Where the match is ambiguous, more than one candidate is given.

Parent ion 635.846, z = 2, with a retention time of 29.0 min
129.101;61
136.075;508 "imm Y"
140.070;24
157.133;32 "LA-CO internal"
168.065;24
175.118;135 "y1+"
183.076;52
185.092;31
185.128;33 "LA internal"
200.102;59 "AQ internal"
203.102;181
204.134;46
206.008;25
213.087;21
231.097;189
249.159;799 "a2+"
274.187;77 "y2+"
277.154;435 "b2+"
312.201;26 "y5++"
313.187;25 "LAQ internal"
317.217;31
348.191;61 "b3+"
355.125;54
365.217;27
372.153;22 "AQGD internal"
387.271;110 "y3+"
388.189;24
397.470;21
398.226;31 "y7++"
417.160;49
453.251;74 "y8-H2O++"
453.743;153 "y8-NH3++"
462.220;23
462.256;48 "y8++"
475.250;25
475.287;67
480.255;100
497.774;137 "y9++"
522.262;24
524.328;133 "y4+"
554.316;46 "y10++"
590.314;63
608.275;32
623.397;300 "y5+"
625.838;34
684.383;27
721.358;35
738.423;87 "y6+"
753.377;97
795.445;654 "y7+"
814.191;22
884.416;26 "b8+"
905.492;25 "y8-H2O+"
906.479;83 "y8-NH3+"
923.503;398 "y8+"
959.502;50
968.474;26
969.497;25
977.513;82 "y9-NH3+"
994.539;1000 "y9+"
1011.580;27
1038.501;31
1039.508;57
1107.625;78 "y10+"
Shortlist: {"YLAQGDVHLVR": "99%"}
Chemical formula: C57H91N17O16
Observed mass: 1269.677 Da

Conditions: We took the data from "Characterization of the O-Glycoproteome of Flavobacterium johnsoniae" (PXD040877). In terms of species, the sample is from Flavobacterium johnsoniae UW101. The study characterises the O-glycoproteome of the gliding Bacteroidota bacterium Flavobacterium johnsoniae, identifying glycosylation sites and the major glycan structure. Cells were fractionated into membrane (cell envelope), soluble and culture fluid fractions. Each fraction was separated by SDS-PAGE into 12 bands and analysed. Sample details: strain: UW101; extract: SDS-PAGE gel bands, trypsin digest. Digestion of the proteins employed trypsin. MS used: Orbitrap Fusion Lumos.